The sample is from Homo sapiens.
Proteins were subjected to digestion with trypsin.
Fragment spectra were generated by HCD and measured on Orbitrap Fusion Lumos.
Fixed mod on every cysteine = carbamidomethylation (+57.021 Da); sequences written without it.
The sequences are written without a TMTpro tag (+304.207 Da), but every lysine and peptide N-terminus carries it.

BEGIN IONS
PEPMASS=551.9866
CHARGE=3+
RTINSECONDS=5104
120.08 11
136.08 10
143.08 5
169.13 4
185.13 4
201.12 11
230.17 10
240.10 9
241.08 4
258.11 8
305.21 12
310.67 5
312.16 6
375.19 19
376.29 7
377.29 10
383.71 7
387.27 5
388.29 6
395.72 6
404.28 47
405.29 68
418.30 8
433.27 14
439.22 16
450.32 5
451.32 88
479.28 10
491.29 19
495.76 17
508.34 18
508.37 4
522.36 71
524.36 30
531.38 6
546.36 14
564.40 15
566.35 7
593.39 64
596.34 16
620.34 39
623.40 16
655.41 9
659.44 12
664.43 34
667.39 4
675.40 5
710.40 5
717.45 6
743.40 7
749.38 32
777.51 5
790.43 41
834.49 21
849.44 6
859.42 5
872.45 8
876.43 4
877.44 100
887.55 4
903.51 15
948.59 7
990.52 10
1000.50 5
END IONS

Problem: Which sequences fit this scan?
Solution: WEAEAVAAAK - probable, 90%; WEEAAVAAAK - unlikely, 10%

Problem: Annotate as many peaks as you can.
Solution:
305.21	whole tag
451.32	y1
491.29	b1
522.36	y2
593.39	y3
620.34	b2
664.43	y4
990.52	b6

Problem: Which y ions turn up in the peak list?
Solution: y1, y2, y3 and y4.

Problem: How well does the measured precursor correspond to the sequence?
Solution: The calculated m/z comes out at 551.9867, for an error of -0.2 ppm.